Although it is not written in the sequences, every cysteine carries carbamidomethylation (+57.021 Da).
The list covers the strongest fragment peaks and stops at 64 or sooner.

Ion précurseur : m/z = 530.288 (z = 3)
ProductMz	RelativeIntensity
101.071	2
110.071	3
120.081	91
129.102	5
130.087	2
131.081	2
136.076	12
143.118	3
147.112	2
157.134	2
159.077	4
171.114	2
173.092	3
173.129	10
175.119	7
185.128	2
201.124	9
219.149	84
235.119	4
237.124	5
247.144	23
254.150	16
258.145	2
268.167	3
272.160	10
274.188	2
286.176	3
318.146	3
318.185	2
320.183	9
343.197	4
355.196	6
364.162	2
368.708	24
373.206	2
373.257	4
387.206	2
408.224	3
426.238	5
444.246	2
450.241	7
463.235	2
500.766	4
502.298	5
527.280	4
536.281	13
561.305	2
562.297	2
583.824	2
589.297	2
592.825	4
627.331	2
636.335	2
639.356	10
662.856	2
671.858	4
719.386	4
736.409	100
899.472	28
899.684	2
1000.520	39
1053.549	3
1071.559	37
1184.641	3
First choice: FVASIATYPHEVVR 99%
Mods: none; Molecular formula: C74H113N19O20; Theoretical neutral mass: 1587.8409 Da; Bonds covered: 12 of 13; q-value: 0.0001; Protein: Mitochondrial pyrimidine nucleotide transporter RIM2 (RIM2, P38127); Protein's organism: Saccharomyces cerevisiae; Precursor neutral mass: 1587.842 Da; Residues the ladder does not order: F1-V2
Peaks accounted for:
* 110.07 = immonium H
* 120.08 = immonium F
* 131.08 = internal AS-CO
* 136.08 = immonium Y
* 143.12 = internal VA-CO
* 157.13 = internal IA-CO
* 159.08 = internal AS
* 171.11 = internal VA
* 173.09 = internal AT
* 173.13 = internal SI-CO
* 175.12 = y1
* 185.13 = internal IA
* 201.12 = internal SI
* 219.15 = a2
* 235.12 = internal PH
* 247.14 = b2
* 254.15 = internal ASI-H2O
* 258.15 = internal VAS
* 268.17 = internal IAT-H2O
* 272.16 = internal ASI
* 274.19 = y2
* 286.18 = internal IAT
* 318.19 = b3
* 320.18 = y5(2+)
* 343.20 = internal ASIA
* 364.16 = internal PHE
* 368.71 = y6(2+)
* 373.21 = internal SIAT
* 373.26 = y3
* 387.21 = b4-H2O
* 450.24 = y7(2+)
* 500.77 = y8(2+)
* 502.30 = y4
* 527.28 = y9-H2O(2+)
* 536.28 = y9(2+)
* 562.30 = internal PHEVV
* 583.82 = y10-H2O(2+)
* 592.83 = y10(2+)
* 627.33 = y11-H2O(2+)
* 636.34 = y11(2+)
* 639.36 = y5
* 662.86 = y12-H2O(2+)
* 671.86 = y12(2+)
* 719.39 = y6-NH3
* 736.41 = y6
* 899.47 = y7
* 1000.52 = y8
* 1053.55 = y9-H2O
* 1071.56 = y9
* 1184.64 = y10

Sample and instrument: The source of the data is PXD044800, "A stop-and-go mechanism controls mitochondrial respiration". The sample is from Saccharomyces cerevisiae. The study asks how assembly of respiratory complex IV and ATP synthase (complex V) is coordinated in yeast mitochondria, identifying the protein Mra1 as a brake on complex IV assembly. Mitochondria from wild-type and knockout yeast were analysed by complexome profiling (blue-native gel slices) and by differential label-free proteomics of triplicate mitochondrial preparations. Conditions of this sample: material: mitochondria. Protease for the digest: trypsin. Instrument of acquisition: Orbitrap Exploris 480.